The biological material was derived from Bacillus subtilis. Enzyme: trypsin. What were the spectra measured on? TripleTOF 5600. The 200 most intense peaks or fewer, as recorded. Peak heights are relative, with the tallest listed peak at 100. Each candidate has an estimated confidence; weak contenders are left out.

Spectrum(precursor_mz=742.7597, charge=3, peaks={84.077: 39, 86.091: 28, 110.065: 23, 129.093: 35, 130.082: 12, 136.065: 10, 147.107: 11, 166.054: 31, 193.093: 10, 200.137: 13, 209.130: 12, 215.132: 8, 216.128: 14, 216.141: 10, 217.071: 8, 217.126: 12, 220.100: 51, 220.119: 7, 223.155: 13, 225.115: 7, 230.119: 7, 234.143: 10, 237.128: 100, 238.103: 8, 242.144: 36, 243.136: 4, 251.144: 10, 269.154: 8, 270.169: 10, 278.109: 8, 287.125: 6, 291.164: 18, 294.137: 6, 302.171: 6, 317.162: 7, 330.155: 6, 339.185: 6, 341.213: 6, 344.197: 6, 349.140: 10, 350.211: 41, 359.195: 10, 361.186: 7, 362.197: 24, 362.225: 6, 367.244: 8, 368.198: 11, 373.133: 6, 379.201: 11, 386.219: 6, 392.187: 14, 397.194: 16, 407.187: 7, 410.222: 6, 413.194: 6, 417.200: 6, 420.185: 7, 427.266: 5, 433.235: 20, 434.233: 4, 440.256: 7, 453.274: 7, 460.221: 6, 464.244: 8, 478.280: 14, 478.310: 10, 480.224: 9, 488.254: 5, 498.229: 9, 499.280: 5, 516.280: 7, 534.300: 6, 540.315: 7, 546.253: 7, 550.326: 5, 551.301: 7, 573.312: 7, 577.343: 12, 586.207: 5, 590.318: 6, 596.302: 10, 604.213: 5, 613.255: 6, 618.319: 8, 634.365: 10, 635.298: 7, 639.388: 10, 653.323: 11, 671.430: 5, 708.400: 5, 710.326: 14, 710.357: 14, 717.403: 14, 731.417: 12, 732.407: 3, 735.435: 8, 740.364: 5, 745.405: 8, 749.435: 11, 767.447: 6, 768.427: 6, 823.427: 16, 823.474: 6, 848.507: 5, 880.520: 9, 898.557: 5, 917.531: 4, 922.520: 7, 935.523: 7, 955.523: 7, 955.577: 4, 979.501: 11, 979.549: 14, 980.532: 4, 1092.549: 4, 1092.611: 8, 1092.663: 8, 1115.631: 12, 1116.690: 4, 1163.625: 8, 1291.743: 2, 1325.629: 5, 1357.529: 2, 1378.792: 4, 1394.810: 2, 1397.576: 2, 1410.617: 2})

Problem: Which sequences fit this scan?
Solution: VHIQVGTLSKAIGVLGGYAAGSK
ID confidence: near certain, 99%

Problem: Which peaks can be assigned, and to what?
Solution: 110.065 b2-18(2+), 217.126 y5(2+), 234.143 y2, 291.164 y3, 344.197 y4-18, 350.211 b3, 362.197 y4, 433.235 y5, 478.280 b4, 573.312 y13-18(2+), 577.343 b5, 596.302 y6, 634.365 b6, 653.323 y7, 710.357 y8, 717.403 b7-18, 823.427 y9, 848.507 b8, 917.531 b9-18, 935.523 b9, 979.501 y11, 1092.611 y12, 1163.625 y13, 1291.743 y14

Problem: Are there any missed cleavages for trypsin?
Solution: Yes; the enzyme missed 1, after K10.